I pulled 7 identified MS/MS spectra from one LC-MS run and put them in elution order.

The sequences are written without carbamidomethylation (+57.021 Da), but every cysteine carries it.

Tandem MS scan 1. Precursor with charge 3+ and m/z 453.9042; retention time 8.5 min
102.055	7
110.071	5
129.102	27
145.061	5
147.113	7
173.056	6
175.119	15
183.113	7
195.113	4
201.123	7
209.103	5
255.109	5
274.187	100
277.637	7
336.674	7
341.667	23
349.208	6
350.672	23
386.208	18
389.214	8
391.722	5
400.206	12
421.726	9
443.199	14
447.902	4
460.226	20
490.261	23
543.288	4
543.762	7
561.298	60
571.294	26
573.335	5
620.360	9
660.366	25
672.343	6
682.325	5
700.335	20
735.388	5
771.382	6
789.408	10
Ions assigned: y1+ (175.119), y2+ (274.187), y3+ (389.214), y3++ (195.113), y4+ (490.261), y5+ (561.298), y6+ (660.366), y7+ (789.408), b4+ (443.199), b5+ (571.294), b6+ (700.335), b6++ (350.672), b7++ (400.206), b10++ (543.762), y5-H2O+ (543.288), b2-NH3+ (255.109), b5-NH3++ (277.637), b6-H2O+ (682.325), b6-H2O++ (341.667), a6+ (672.343), parent-H2O+++ (447.902), imm E (102.055)
Suggested sequence: DRNGKEVATDVR (confidence 99%)
Theoretical neutral mass: 1358.6902 Da; Backbone bonds with an ion: 8 of 11; Protein's organism: Homo sapiens; Residues whose order the peaks leave open: D1-G4

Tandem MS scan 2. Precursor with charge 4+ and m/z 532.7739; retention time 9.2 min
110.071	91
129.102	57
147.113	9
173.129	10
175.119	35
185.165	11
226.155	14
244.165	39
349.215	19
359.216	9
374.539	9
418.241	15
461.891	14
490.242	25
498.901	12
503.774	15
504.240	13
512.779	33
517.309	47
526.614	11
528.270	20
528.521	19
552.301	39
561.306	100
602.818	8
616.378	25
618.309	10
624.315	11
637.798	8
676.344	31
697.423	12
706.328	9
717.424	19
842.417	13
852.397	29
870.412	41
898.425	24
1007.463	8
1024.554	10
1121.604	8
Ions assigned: y1+ (175.119), y3+ (418.241), y4+ (517.309), y5+ (616.378), y6+ (717.424), y6++ (359.216), y9+ (1024.554), y9++ (512.779), y10+ (1121.604), y10++ (561.306), y10+++ (374.539), y16+++ (624.315), b8+ (870.412), b9+ (1007.463), b9++ (504.240), b12++ (637.798), b13++ (706.328), y9-H2O++ (503.774), y10-H2O++ (552.301), b8-H2O+ (852.397), a8+ (842.417), parent-H2O++++ (528.270), parent-NH3++++ (528.521), imm H (110.071)
Suggested sequence: GSIKEMSHHPP[Oxidation]GHTVVKDR (confidence 95%) / GSIKEMSHHPPGH[Oxidation]TVVKDR (confidence 5%)
Theoretical neutral mass: 2127.0644 Da; Backbone bonds with an ion: 10 of 18; Protein's organism: Homo sapiens; Residues whose order the peaks leave open: G1-I3, K4-H8, P11-G12, K17-D18

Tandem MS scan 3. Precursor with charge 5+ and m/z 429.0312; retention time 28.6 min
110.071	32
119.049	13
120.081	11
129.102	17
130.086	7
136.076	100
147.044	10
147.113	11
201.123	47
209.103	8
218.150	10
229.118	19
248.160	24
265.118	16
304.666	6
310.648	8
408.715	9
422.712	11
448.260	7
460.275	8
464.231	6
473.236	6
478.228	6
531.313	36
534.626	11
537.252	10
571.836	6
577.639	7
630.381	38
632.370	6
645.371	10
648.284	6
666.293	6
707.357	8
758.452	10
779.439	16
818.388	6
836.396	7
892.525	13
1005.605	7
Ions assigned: y1+ (147.113), y2+ (248.160), y5+ (632.370), y6+ (779.439), y7+ (892.525), y8+ (1005.605), y9++ (571.836), y1-H2O+ (129.102), y1-NH3+ (130.086), a2+ (265.118), internal-AH (209.103), imm H (110.071), imm F (120.081), imm Y (136.076)
Suggested sequence: YEGGREHVAHLLFLRDTK (confidence 90%)
Theoretical neutral mass: 2140.1178 Da; Backbone bonds with an ion: 7 of 17; Protein's organism: Homo sapiens; Residues whose order the peaks leave open: Y1-A9, L14-D16

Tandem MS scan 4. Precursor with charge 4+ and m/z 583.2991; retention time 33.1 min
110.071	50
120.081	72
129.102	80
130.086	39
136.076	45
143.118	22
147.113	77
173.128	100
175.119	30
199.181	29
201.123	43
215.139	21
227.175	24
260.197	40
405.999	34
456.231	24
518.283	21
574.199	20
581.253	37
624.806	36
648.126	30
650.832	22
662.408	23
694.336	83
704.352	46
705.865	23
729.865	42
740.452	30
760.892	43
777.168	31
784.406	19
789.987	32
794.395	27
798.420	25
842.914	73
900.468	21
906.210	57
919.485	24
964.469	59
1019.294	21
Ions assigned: y1+ (175.119), y4+ (456.231), y7+ (784.406), y12++ (650.832), y14++ (729.865), y15++ (794.395), y16++ (842.914), b2+ (201.123), a2+ (173.128), imm H (110.071), imm F (120.081)
Suggested sequence: ISAVQFPESADTTAKQSLGSHR (confidence 90%)
Theoretical neutral mass: 2329.1662 Da; Backbone bonds with an ion: 8 of 21; Protein's organism: Homo sapiens; Residues whose order the peaks leave open: I1-S2, A3-F6, S9-A10, D11-K15, Q16-L18, G19-H21

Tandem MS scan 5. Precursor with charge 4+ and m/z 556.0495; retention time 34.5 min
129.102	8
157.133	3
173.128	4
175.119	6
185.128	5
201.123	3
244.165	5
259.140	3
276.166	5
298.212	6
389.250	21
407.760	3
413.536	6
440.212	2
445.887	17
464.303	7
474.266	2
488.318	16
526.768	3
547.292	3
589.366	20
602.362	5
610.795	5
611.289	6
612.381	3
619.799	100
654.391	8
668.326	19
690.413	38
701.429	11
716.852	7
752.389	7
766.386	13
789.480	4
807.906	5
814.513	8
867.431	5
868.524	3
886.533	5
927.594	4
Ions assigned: y1+ (175.119), y2+ (276.166), y3+ (389.250), y4+ (488.318), y5+ (589.366), y6+ (690.413), y7+ (789.480), y8+ (886.533), b8++ (526.768), b10++ (619.799), b10+++ (413.536), b11++ (668.326), b11+++ (445.887), b12++ (716.852), b13++ (766.386), b15++ (867.431), y2-NH3+ (259.140), y8-H2O+ (868.524), b10-H2O++ (610.795), b10-NH3++ (611.289), b14-H2O++ (807.906), internal-VT-CO (173.128), internal-VT (201.123)
Suggested sequence: KCDLHRLEEGPPVTTVLTR (confidence 99%)
Theoretical neutral mass: 2220.1685 Da; Backbone bonds with an ion: 10 of 18; Protein's organism: Homo sapiens; Residues whose order the peaks leave open: K1-E8, E9-G10

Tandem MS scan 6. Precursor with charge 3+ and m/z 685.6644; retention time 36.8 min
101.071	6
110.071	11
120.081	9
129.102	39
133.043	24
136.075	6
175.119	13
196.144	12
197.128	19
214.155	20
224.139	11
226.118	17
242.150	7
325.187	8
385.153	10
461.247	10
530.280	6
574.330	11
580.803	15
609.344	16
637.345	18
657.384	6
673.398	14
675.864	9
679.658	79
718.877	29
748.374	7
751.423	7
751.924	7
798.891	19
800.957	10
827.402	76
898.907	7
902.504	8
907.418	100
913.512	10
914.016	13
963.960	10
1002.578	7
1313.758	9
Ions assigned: y1+ (175.119), y4+ (461.247), y5+ (574.330), y6+ (673.398), y9++ (530.280), y10++ (580.803), y11++ (637.345), y12++ (718.877), y13++ (798.891), y14++ (827.402), y15++ (907.418), y16++ (963.960), b2+ (242.150), y15-NH3++ (898.907), b2-H2O+ (224.139), b3-NH3+ (385.153), a1+ (101.071), a2+ (214.155), parent-H2O+++ (679.658), imm C(cam) (133.043), imm Y (136.075)
Suggested sequence: QLCGCYLTRDDVLNTAR (confidence 99%)
Theoretical neutral mass: 2053.9673 Da; Backbone bonds with an ion: 12 of 16; Protein's organism: Homo sapiens; Residues whose order the peaks leave open: R9-D11, N14-A16

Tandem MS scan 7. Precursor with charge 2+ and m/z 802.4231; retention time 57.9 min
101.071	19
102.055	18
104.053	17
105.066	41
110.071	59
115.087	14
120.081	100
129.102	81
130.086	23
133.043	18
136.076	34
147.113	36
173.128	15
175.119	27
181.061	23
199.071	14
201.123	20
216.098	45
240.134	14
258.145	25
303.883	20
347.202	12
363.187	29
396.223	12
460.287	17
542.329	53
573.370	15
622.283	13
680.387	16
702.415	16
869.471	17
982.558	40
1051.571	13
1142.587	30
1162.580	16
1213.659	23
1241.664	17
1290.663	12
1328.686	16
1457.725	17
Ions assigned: y1+ (147.113), y3+ (363.187), y5+ (622.283), y11++ (680.387), b7+ (869.471), b8+ (982.558), b9+ (1142.587), b10+ (1241.664), b11+ (1328.686), b12+ (1457.725), y1-H2O+ (129.102), y1-NH3+ (130.086), y2-H2O+ (258.145), a1+ (102.055), a10+ (1213.659), imm C(cam) (133.043)
Suggested sequence: [Acetyl]-SDILRELLCVSEK (confidence 99%)
Theoretical neutral mass: 1602.8287 Da; Backbone bonds with an ion: 7 of 12; Protein's organism: Homo sapiens; Residues whose order the peaks leave open: S1-D2, I3-L7

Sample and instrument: The origin of the sample is Homo sapiens. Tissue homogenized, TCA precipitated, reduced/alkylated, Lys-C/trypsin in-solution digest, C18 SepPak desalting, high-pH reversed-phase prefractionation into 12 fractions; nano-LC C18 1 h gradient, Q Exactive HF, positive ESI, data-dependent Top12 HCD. The sample: material: right atrium biopsy; clinical group: mitral valve regurgitation; fraction: 5. Proteolysis was carried out with trypsin. Dissociation method: HCD.